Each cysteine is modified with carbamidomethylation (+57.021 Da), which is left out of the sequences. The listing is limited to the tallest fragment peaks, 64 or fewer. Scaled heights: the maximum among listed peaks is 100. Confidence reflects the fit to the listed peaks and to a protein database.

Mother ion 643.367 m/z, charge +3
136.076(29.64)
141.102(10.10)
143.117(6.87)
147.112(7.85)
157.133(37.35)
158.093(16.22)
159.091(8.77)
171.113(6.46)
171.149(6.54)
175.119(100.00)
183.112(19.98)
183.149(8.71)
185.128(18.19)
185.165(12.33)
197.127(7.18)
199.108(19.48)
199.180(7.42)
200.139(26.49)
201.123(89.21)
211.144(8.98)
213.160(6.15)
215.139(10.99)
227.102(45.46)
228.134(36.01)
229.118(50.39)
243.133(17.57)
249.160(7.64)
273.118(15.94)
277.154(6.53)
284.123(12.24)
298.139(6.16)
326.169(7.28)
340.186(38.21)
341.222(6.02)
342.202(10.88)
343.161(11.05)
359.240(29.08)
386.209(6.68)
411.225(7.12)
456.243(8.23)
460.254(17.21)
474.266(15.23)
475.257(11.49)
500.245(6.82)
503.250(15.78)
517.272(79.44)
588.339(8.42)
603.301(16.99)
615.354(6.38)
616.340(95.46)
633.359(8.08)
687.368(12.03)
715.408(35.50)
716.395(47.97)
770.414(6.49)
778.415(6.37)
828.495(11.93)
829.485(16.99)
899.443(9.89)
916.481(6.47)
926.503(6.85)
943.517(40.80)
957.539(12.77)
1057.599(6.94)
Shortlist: no reliable match
Measured neutral mass: 1927.079 Da

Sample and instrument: Cleaved with trypsin. Fragmentation was done with HCD.